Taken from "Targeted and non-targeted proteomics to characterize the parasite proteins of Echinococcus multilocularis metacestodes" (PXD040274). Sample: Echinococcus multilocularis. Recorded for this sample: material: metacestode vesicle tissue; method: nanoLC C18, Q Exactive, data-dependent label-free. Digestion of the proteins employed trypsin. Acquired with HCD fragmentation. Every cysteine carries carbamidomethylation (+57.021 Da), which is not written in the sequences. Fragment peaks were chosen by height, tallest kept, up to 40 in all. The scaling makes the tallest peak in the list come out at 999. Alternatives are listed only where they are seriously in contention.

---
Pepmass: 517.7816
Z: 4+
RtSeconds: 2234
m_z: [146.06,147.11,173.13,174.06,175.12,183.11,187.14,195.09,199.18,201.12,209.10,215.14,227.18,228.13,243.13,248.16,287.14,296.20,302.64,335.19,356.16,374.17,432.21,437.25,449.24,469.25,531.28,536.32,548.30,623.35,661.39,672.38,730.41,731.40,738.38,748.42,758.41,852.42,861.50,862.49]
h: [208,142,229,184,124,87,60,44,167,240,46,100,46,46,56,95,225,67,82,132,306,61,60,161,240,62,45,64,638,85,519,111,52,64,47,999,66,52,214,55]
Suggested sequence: VQAHPTLKDLLNDSVYVR - 0.90
Calculated monoisotopic mass: 2067.1113 Da | Precursor error: -6.8 ppm | Share of listed intensity explained: 10% | Bond coverage: 7 of 17 | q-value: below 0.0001 | From protein: Stress-induced-phosphoprotein 1 (EmuJ_000264900, A0A087W2F4) | Neutral mass: 2067.097 Da
Annotation:
y1: 175.12
y3: 437.25
y4: 536.32
y5: 623.35
y6: 738.38
y7: 852.42
b2: 228.13
y9-17^2: 531.28